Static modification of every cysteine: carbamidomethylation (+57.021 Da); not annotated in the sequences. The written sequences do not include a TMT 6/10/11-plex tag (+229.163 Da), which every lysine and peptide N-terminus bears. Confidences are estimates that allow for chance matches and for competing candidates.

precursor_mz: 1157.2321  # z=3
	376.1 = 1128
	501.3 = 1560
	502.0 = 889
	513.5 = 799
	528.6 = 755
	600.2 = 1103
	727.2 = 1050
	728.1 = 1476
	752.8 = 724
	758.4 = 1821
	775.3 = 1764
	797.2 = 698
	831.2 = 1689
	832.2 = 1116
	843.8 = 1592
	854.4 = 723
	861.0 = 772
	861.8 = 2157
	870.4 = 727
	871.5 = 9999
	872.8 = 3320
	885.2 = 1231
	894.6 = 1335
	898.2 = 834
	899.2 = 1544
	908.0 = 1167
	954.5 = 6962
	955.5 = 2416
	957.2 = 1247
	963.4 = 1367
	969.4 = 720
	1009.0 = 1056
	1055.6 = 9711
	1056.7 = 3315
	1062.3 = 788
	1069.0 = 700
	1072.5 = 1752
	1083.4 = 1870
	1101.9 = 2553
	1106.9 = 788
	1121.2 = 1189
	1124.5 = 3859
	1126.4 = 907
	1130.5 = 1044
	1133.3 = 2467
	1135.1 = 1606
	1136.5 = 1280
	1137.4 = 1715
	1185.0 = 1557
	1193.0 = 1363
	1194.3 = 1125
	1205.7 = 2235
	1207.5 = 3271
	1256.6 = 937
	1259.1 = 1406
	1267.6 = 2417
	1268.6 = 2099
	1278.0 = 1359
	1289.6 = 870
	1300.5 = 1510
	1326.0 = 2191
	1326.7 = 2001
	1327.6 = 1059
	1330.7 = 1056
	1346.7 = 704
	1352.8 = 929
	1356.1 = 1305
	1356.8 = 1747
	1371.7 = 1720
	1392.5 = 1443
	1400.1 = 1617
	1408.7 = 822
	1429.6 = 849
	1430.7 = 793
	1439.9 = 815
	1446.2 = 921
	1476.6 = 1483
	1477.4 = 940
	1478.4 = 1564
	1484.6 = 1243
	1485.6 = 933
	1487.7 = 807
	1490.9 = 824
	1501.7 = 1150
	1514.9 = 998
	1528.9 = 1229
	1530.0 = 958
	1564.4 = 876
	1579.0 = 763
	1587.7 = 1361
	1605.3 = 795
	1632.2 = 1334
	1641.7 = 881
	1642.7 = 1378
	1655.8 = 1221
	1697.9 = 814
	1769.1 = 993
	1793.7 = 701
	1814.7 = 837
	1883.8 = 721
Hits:
* VGDQELPDQDEMDLSDWLVTPQESHK - 99%
Theoretical neutral mass: 3468.6761 Da
Share of listed intensity explained: 40%
Backbone bonds with an ion: 12 of 25
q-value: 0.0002
Precursor neutral mass: 3468.674 Da
Order not fixed by the main ion series: V1-D3, Q4-E5, P7-D8, Q9-D10, E11-D13, S15-D16, L18-V19, P21-S24, H25-K26
Peak identities: b3 501.3; y2 513.5; y7^2+ 528.6; b5 758.4; b6-NH3 854.4; b6 871.5; y13^2+ 885.2; b14^2+ 908.0; y6 954.5; y6 isotope 955.5; b16^2+ 1009.0; y7 1055.6; y7 isotope 1056.7; y16^2+ 1072.5; b8 1083.4; y17-H2O^2+ 1121.2; y18^2+ 1194.3; b20^2+ 1259.1; y9 1267.6; y9 isotope 1268.6; y20^2+ 1300.5; b10 1326.7; b10 isotope 1327.6; y21^2+ 1356.8; y12 1655.8; y13 1769.1

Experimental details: Sampled organism(s): Homo sapiens. Sample details: material: cell line lysate. Proteins were subjected to digestion with trypsin. Fragment spectra were generated by CID and measured on Orbitrap Fusion. The fragment scans are low resolution (about ±0.5 m/z).